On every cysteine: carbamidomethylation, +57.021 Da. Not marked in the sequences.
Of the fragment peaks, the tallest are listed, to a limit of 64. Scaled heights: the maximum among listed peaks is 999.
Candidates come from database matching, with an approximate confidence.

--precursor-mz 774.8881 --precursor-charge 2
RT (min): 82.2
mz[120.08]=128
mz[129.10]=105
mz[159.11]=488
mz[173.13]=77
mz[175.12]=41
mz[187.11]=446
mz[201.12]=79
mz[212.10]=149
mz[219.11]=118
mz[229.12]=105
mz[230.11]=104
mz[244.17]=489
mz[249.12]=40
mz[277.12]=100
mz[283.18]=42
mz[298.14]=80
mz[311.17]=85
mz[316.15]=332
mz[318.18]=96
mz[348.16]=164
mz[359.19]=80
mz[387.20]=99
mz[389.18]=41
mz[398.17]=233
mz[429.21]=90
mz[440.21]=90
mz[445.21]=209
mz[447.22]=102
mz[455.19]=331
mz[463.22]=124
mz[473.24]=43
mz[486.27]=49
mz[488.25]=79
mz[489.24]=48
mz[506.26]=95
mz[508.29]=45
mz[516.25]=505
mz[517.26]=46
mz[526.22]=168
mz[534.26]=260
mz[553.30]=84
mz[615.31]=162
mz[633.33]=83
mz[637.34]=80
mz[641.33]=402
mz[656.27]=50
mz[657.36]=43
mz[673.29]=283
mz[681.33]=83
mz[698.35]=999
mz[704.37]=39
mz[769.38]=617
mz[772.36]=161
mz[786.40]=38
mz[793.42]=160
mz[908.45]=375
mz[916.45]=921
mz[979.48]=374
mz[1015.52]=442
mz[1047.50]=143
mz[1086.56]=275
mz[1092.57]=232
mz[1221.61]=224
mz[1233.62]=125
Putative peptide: SVEFAVFAGPANDPK [confident]
Molecular formula: C71H105N17O22 | Intensity explained: 70% | Bonds covered: 11 of 14 | Source protein: Aspartate--tRNA ligase (aspS, Q8XCI7) | Position in protein: 301-315 | Species: Escherichia coli | Residues whose order the peaks leave open: S1-V2, P10-A11, P14-K15
Matched peaks: {"120.08": "immonium F", "129.10": "y1-H2O", "159.11": "a2", "187.11": "b2", "201.12": "internal VE-CO", "219.11": "internal FA", "229.12": "internal VE", "244.17": "y2", "249.12": "internal EF-CO", "277.12": "internal EF", "298.14": "b3-H2O", "316.15": "b3", "318.18": "internal FAV", "348.16": "internal EFA", "359.19": "y3", "398.17": "internal PAND", "445.21": "b4-H2O", "447.22": "internal VEFA", "463.22": "b4", "473.24": "y4", "506.26": "a5", "516.25": "b5-H2O", "534.26": "b5", "615.31": "b6-H2O", "641.33": "y6", "698.35": "y7", "769.38": "y8", "908.45": "b9", "916.45": "y9", "1015.52": "y10", "1086.56": "y11", "1233.62": "y12"}

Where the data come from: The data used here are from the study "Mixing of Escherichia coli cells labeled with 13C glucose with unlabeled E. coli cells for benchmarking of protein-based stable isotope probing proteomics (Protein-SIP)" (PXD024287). The specimen is from Escherichia coli. Digest: trypsin. For these measurements the instrument was Q Exactive Plus and fragmentation was done by HCD.